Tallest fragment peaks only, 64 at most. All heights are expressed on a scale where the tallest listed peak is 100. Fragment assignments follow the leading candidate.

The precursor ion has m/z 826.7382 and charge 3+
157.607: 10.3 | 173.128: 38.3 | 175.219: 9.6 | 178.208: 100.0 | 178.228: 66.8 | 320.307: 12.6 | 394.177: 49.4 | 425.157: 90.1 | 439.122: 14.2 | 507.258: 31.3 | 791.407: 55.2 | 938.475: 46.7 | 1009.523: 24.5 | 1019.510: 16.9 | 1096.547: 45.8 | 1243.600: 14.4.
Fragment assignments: 394.177 y3, 507.258 y4, 791.407 y7, 938.475 y8, 1009.523 y9, 1096.547 y10, 1243.600 y11, 1019.510 b8, 173.128 a2
Best candidate: SIDNK(gg)ALYDTFSAFGNILSC(cam)K
Estimated confidence: 0.90
Molecular formula: C109H168N28O36S
Calculated mass: 2477.1897 Da
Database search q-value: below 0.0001
Precursor neutral mass: 2477.193 Da
Residues whose order the peaks leave open: S1-Y8, D9-T10, G15-I17, S19-K21

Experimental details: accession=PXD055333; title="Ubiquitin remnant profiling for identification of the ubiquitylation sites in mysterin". The origin of the sample is Homo sapiens. Conditions of this sample: strain: HEK293T; material: cells; genotype: mysterin ATPase mutant (K2426A/K2775A) overexpression; extract: K-ε-GG ubiquitin remnant peptide enrichment. Peptides were produced with trypsin as the protease. Instrument used: Orbitrap Fusion Lumos. Fragmentation used: HCD.